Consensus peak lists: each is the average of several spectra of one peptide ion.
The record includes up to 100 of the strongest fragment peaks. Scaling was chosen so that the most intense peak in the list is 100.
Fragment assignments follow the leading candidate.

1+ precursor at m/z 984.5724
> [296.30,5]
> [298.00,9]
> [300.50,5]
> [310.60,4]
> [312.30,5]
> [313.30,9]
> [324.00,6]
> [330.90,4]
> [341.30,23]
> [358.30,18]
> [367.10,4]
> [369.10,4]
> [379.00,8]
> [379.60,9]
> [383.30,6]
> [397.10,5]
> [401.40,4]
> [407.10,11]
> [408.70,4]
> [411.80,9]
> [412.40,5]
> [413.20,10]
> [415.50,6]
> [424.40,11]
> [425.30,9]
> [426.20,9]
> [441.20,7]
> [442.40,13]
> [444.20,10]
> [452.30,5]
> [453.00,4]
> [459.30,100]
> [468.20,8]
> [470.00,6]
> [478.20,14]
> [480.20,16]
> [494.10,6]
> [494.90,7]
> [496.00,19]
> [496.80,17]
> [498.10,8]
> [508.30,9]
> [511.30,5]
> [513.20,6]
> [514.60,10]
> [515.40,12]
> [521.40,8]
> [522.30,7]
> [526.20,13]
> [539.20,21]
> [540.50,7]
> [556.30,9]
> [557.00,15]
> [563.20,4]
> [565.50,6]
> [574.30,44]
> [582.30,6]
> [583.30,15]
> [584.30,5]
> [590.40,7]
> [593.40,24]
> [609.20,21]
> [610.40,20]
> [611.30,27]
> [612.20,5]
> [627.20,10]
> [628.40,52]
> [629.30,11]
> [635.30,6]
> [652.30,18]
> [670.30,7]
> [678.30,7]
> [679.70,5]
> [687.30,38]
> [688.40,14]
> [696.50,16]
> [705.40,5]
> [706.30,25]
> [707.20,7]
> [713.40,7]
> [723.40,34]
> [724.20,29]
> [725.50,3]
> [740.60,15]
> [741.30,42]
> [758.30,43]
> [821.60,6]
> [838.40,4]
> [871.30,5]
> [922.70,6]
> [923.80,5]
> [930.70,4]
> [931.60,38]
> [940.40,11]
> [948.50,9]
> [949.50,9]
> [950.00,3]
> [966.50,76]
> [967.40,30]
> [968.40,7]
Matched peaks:
y3: 358.30
y4: 459.30
y5: 574.30
y6: 687.30
y7: 758.30
b5: 526.20
b6: 627.20
b7: 741.30
y5-18: 556.30
b5-18: 508.30
b6-18: 609.20
b7-18: 723.40
precursor-18: 966.50
y6+i: 688.40
Candidates: {"IIAIDTNPK": "99%"}
Molecular formula: C44H77N11O14
Calculated monoisotopic mass: 983.5651 Da
Share of listed intensity explained: 35%
Bonds covered: 6 of 8
Organism: Escherichia coli

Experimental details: Source species: Escherichia coli. The method of fragmentation was CID. Fragment m/z values are accurate only to about 0.5.